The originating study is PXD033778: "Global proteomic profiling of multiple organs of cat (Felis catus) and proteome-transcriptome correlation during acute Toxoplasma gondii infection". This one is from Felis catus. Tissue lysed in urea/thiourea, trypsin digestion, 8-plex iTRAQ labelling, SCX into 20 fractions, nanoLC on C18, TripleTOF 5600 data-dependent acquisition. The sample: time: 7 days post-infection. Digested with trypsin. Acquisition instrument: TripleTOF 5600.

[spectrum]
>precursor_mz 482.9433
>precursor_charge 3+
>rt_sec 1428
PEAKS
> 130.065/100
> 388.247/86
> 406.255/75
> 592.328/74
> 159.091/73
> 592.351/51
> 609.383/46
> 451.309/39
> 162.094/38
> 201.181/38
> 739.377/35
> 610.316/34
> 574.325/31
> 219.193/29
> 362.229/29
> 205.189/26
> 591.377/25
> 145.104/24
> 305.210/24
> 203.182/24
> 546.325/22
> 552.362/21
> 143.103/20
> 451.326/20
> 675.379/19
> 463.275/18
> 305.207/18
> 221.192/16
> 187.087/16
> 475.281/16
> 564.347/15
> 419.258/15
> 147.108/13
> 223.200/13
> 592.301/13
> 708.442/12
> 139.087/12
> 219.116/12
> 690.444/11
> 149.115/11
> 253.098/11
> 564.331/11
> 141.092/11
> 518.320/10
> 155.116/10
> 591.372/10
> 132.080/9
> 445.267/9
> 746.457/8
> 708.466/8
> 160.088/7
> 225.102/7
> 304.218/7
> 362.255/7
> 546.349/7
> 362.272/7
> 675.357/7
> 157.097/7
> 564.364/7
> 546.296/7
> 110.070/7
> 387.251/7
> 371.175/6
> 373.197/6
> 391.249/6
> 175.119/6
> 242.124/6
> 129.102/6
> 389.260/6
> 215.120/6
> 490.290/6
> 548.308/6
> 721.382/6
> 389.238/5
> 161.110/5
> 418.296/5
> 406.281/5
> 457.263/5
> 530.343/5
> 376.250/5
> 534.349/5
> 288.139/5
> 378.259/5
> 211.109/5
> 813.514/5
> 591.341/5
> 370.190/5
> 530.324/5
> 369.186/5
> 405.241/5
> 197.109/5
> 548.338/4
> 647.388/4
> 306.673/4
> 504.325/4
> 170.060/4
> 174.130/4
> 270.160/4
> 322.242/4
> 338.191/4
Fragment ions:
159.09,W immonium
305.21,tag ion
378.26,a1
406.26,b1
451.33,y1
534.35,y2-H2O
552.36,y2
564.35,a2
574.33,b2-H2O
591.38,y3-H2O
592.33,b2
592.35,y3-NH3
609.38,y3
690.44,y4-H2O
708.47,y4
739.38,b3
Peptide candidates:
- (+304.21)-TWM(+15.99)VGTK(+304.21) (99%)
Calculated monoisotopic mass: 1445.8162 Da; Share of listed intensity explained: 33%; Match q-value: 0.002; Protein match: EH domain containing 2 (EHD2, A0ABI8ACV1); Protein positions: 474-480; Organism: Felis catus